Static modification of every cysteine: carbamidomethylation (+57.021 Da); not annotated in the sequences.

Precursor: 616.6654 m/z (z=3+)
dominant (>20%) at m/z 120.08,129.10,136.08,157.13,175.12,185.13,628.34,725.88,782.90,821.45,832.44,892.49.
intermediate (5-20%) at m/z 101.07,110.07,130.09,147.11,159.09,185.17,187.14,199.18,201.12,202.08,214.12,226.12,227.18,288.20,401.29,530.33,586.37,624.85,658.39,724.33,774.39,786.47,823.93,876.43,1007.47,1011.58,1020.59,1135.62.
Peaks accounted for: {"101.07": "imm. Q", "136.08": "imm. Y", "157.13": "a2", "175.12": "y1", "185.13": "b2", "199.18": "LL-CO internal", "202.08": "NS internal", "214.12": "VN internal", "227.18": "LL internal", "288.20": "y2", "401.29": "y3", "530.33": "y4", "624.85": "y10^2+", "658.39": "y5", "725.88": "y12^2+", "774.39": "y13-NH3^2+", "782.90": "y13^2+", "821.45": "y6", "823.93": "y14-NH3^2+", "832.44": "y14^2+", "892.49": "y7", "1020.59": "y8", "1135.62": "y9"}
Proposed peptide: AIVNSDLDKAYQELLR
Assignment confidence: firm
Other candidates: none in contention
Theoretical neutral mass: 1846.9789 Da
Error: -2.4 ppm
Backbone bonds with an ion: 13 of 15
From protein: Protein PALS1 (PALS1, Q8N3R9)
Organism: Homo sapiens
Residues the ladder does not order: A1-I2, S5-D6

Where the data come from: The sample is from Homo sapiens. The sample: material: bladder tissue; method: LC-MS/MS, Q Exactive HF. Peptide fragmentation: HCD.